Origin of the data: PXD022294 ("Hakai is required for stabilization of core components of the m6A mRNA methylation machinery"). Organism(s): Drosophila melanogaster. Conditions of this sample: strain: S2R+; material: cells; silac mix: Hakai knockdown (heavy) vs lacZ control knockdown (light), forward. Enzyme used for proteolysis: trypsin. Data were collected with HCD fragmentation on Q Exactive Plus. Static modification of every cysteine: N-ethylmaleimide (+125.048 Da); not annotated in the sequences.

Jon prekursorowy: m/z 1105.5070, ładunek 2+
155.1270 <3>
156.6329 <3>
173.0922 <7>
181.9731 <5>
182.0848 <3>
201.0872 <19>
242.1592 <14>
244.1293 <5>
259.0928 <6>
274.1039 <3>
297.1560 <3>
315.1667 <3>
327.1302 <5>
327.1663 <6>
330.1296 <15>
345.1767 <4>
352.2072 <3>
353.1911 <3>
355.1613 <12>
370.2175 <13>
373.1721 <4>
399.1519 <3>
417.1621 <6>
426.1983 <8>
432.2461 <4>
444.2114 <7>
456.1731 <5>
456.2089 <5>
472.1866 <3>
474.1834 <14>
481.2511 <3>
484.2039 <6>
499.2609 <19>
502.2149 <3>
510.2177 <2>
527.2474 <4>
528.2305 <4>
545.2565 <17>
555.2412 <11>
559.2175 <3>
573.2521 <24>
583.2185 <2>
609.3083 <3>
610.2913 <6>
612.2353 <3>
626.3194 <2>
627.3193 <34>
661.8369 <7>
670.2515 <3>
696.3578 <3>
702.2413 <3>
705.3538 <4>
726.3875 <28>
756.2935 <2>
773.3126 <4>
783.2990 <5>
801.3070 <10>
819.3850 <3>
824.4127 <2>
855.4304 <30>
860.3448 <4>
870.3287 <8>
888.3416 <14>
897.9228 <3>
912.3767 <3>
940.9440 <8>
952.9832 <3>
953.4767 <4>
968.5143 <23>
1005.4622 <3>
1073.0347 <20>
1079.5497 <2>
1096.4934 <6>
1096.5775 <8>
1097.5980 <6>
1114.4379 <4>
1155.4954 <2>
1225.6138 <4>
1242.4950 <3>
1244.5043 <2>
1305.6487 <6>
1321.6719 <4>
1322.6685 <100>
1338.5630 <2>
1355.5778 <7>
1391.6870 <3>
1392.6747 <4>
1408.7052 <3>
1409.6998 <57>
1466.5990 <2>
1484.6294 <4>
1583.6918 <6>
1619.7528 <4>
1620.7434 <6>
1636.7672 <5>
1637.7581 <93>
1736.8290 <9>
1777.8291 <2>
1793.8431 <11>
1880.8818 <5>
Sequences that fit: {"AEESGVCSPEQLEVQEQSK(+8.01)": "99%"}
Chemical formula: C84[13C]6H144N22[15N]2O38S | Mass error: +2.6 ppm | Share of listed intensity explained: 83% | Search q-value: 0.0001 | Taxon: Drosophila melanogaster | Residues whose order the peaks leave open: A1-E2
Fragment matches:
mz,ion
155.1270,y1
242.1592,y2
370.2175,y3
499.2609,y4
627.3193,y5
726.3875,y6
855.4304,y7
968.5143,y8
1096.5775,y9
1225.6138,y10
1322.6685,y11
661.8369,y11++
1409.6998,y12
705.3538,y12++
1637.7581,y13
819.3850,y13++
1736.8290,y14
1793.8431,y15
1880.8818,y16
940.9440,y16++
1005.4622,y17++
201.0872,b2
330.1296,b3
417.1621,b4
474.1834,b5
573.2521,b6
801.3070,b7
888.3416,b8
1114.4379,b10
1242.4950,b11
1355.5778,b12
1484.6294,b13
1583.6918,b14
352.2072,y3-H2O
353.1911,y3-NH3
481.2511,y4-H2O
609.3083,y5-H2O
610.2913,y5-NH3
1079.5497,y9-NH3
1305.6487,y11-NH3
1391.6870,y12-H2O
1392.6747,y12-NH3
1619.7528,y13-H2O
1620.7434,y13-NH3
399.1519,b4-H2O
456.1731,b5-H2O
555.2412,b6-H2O
783.2990,b7-H2O
870.3287,b8-H2O
1338.5630,b12-NH3
1466.5990,b13-H2O
173.0922,a2
545.2565,a6
773.3126,a7
860.3448,a8
1096.4934,p-H2O++
244.1293,int SGV
259.0928,int EE
274.1039,int ESG
355.1613,int PEQ
373.1721,int ESGV
472.1866,int SGVC
696.3578,int PEQLEV